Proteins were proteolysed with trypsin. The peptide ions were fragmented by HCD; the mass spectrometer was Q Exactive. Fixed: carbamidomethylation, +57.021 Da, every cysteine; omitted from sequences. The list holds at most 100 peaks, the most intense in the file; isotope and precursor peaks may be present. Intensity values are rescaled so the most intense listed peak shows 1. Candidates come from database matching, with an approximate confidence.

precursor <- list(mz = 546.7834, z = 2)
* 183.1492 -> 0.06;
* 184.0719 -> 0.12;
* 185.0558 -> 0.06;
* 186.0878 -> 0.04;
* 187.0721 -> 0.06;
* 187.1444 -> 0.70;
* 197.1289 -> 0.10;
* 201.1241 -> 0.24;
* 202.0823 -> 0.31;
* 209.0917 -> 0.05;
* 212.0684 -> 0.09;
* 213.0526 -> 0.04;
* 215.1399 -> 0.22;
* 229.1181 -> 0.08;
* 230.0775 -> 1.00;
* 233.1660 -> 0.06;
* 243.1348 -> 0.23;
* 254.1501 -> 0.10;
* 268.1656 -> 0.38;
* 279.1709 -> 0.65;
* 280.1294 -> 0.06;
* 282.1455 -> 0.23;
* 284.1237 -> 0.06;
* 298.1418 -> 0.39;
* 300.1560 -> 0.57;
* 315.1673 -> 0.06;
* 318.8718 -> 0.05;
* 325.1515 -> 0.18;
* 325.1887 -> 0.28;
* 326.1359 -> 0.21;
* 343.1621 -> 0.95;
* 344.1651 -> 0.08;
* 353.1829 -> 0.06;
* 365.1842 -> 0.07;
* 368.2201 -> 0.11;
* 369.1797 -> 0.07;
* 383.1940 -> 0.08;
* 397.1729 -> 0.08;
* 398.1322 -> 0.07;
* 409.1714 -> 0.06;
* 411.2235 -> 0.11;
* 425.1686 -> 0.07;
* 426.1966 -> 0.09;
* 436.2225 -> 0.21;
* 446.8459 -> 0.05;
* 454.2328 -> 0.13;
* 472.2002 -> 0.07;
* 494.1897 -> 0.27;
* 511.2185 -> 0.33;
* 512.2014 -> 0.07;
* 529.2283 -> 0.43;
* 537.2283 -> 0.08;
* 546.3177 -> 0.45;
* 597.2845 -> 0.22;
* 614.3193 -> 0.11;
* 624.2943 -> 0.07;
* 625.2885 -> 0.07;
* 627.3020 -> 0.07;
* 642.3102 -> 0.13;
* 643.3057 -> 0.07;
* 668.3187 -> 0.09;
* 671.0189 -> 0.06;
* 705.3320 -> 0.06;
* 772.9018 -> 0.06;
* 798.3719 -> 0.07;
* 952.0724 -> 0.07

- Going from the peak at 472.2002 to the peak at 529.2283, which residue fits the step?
  The two peaks differ by 57.0281; this matches glycine (G), residue mass 57.0215.

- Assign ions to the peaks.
  y2 +LF (279.1709), b2 +ND (230.0775), b3 +I (343.1621), b4 +E (472.2002), b5 +G (529.2283), b6 +L (642.3102), b2-H2O (212.0684), b2-NH3 (213.0526), b3-H2O (325.1515), b3-NH3 (326.1359), b5-H2O (511.2185), b5-NH3 (512.2014), b6-H2O (624.2943), b6-NH3 (625.2885), a2 (202.0823), a3 (315.1673), a6 (614.3193), int(EG) (187.0721), int(TL-CO) (187.1444), int(TL-H2O) (197.1289), int(DI-CO) (201.1241), int(TL) (215.1399), int(DI) (229.1181), int(IE) (243.1348), int(IEG-H2O) (282.1455), int(IEG) (300.1560), b3 13C (344.1651)

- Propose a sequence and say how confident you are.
  NDIEGLATLF
Confidence in the match: confident, 99%
Lower-ranked matches: none

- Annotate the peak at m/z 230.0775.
  m/z 230.0775: b2, the first 2 residues (ND), charge 1+.

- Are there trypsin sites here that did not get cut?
  No.

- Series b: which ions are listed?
  b2, b3, b4, b5 and b6.